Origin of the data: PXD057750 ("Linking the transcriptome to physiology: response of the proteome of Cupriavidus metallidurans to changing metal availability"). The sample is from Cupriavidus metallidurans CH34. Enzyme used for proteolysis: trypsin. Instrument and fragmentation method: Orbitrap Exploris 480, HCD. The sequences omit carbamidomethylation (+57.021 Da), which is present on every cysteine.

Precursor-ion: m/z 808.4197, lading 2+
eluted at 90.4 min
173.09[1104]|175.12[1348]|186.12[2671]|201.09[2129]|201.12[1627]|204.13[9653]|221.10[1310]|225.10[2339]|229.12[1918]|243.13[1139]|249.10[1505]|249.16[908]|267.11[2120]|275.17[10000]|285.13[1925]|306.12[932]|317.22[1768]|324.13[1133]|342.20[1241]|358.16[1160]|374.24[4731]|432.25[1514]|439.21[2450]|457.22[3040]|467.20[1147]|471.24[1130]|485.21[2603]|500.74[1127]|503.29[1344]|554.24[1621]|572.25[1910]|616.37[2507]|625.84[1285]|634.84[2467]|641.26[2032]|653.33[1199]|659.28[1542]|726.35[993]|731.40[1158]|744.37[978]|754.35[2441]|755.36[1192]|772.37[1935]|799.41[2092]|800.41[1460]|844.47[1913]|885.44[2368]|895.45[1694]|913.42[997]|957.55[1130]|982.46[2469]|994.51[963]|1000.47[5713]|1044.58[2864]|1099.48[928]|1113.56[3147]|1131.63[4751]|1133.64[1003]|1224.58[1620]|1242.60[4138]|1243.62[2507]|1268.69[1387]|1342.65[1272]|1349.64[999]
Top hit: EAFHSSILDLEVAGK (99%)
PTMs: none; Chemical formula: C72H114N18O24; Calculated monoisotopic mass: 1614.8253 Da; Protein: Large ribosomal subunit protein bL25 (rplY, Q1LRQ2); Taxon: Cupriavidus metallidurans; Precursor neutral mass: 1614.825 Da
Assignments:
ion	m/z
y3	275.17
y2	204.13
b9	1000.47
y11	1131.63
y4	374.24
b11	1242.60
b10	1113.56
a4	457.22
y10	1044.58
y2-H2O	186.12
b4	485.21
y6	616.37
b9-H2O	982.46
y12++	634.84
b7-H2O	754.35
b8	885.44
internal HS	225.10
b2	201.09
prec-H2O++	799.41
b6-H2O	641.26
b7	772.37
internal FH	285.13
internal LD	229.12
y8	844.47
b5	572.25
internal SI	201.12
b5-H2O	554.24
b11-H2O	1224.58
b6	659.28
y12	1268.69
y5	503.29
y12-H2O++	625.84
internal ILD	342.20
internal DLE	358.16
y7	731.40
b4-H2O	467.20
internal LE	243.13
internal LDLE	471.24
y9	957.55
b9++	500.74
a2	173.09
b14-H2O++	726.35
a7	744.37